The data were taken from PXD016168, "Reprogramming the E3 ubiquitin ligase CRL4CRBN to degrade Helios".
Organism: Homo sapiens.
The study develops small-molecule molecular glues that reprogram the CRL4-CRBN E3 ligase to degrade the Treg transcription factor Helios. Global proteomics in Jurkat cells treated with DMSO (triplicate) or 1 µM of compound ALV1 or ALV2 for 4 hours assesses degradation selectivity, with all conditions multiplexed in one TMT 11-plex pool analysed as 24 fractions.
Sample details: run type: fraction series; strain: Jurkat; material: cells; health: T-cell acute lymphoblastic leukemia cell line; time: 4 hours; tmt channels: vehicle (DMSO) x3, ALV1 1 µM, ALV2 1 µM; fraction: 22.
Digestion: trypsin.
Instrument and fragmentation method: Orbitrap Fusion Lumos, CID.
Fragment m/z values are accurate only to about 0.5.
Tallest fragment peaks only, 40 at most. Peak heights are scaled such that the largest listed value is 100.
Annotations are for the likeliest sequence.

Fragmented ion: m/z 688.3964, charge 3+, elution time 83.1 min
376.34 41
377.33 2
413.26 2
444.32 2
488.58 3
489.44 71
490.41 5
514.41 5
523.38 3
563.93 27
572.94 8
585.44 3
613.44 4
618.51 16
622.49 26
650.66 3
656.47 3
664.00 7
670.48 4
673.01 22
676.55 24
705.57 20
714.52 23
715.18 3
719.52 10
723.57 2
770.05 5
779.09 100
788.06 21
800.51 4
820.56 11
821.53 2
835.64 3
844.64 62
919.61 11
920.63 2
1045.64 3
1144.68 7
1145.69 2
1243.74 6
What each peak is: 376.34 (y_1), 489.44 (y_2), 618.51 (y_3), 719.52 (y_4), 820.56 (y_5), 919.61 (y_6), 585.44 (b_4), 800.51 (b_6), 1045.64 (b_9), 523.38 (b_9 2+), 1144.68 (b_10), 572.94 (b_10 2+), 1243.74 (b_11), 622.49 (b_11 2+), 673.01 (b_12 2+), 788.06 (b_14 2+), 844.64 (b_15 2+), 514.41 (b_9-H2O 2+), 563.93 (b_10-H2O 2+), 613.44 (b_11-H2O 2+), 664.00 (b_12-H2O 2+), 714.52 (b_13-H2O 2+), 779.09 (b_14-H2O 2+), 835.64 (b_15-H2O 2+), 377.33 (y_1 M+1), 490.41 (y_2 M+1), 821.53 (y_5 M+1), 920.63 (y_6 M+1), 1145.69 (b_10 M+1)
Proposed peptide: (+229.16)-GGLQSQSGTVVTTEIK(+229.16) [0.99]
PTMs: a TMT 6/10/11-plex tag on the N-terminus and a TMT 6/10/11-plex tag on K16; Monoisotopic mass: 2062.1676 Da; Bond coverage: 9 of 15; From protein: Transcription factor 12 (TCF12, Q99081); Location: 504-519